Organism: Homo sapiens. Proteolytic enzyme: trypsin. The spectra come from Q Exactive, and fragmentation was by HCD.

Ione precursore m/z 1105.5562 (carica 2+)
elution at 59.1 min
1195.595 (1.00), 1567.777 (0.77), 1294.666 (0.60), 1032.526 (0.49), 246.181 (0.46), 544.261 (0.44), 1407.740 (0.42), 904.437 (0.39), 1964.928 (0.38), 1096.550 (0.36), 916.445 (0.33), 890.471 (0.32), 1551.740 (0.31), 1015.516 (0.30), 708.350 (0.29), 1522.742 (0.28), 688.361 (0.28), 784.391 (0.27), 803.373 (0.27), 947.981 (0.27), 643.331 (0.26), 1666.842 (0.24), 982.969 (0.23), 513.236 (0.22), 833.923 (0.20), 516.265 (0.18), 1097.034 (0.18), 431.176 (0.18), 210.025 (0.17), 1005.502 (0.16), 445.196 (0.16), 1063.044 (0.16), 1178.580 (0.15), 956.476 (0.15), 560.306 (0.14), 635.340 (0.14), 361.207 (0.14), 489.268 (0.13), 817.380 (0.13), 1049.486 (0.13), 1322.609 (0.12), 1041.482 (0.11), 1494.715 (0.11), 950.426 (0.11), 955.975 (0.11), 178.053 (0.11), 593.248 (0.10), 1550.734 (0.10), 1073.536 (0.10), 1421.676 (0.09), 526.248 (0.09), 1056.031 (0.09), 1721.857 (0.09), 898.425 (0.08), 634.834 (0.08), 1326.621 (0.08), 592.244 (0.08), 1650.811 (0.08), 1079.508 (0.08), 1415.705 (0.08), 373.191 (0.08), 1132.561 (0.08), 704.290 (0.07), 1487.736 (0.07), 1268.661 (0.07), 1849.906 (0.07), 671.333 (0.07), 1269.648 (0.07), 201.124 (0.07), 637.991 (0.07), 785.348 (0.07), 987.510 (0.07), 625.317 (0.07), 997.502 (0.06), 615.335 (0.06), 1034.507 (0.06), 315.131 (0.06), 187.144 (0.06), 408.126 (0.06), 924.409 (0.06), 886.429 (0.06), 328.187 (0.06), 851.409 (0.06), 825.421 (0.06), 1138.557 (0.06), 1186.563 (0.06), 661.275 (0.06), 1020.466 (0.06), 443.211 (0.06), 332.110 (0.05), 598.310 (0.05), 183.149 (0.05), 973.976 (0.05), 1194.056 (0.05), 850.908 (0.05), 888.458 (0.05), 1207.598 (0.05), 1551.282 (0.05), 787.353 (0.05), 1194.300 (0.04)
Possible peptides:
1. VTDDLVC(cam)LVYKTDQAQDVK | very high, 99%
Modified residues: carbamidomethylation on C7; Molecular formula: C95H156N24O34S; Theoretical neutral mass: 2209.0936 Da; Share of listed intensity explained: 73%; Bond coverage: 17 of 18; Taxon: Homo sapiens
Fragment assignments: 201.124 (b(2)); 246.181 (y(2)); 315.131 (DQA internal); 328.187 (DLV internal); 332.110 (TDD internal); 361.207 (y(3)); 373.191 (LVC(cam) internal); 431.176 (b(4)); 445.196 (TDDL internal); 489.268 (y(4)); 516.265 (a(5)); 526.248 (b(5)-H2O); 544.261 (b(5)); 560.306 (y(5)); 598.310 (y(10)²⁺); 615.335 (a(6)); 625.317 (b(6)-H2O); 643.331 (b(6)); 671.333 (y(6)-NH3); 688.361 (y(6)); 784.391 (y(13)²⁺); 785.348 (b(7)-H2O); 803.373 (b(7)); 817.380 (b(14)-NH3²⁺); 825.421 (y(14)-NH3²⁺); 833.923 (y(14)²⁺); 886.429 (y(8)-H2O); 890.471 (y(15)²⁺); 898.425 (b(8)-H2O); 904.437 (y(8)); 916.445 (b(8)); 947.981 (y(16)²⁺); 973.976 (b(17)-H2O²⁺); 982.969 (b(17)²⁺); 997.502 (b(9)-H2O); 1005.502 (y(17)²⁺); 1015.516 (b(9)); 1032.526 (y(9)); 1056.031 (y(18)²⁺); 1096.550 (p-H2O²⁺); 1097.034 (p-NH3²⁺); 1178.580 (b(10)); 1195.595 (y(10)); 1294.666 (y(11)); 1407.740 (b(12)); 1522.742 (b(13)); 1550.734 (y(13)-NH3); 1567.777 (y(13)); 1650.811 (b(14)); 1666.842 (y(14)); 1721.857 (b(15)); 1849.906 (b(16)); 1964.928 (b(17))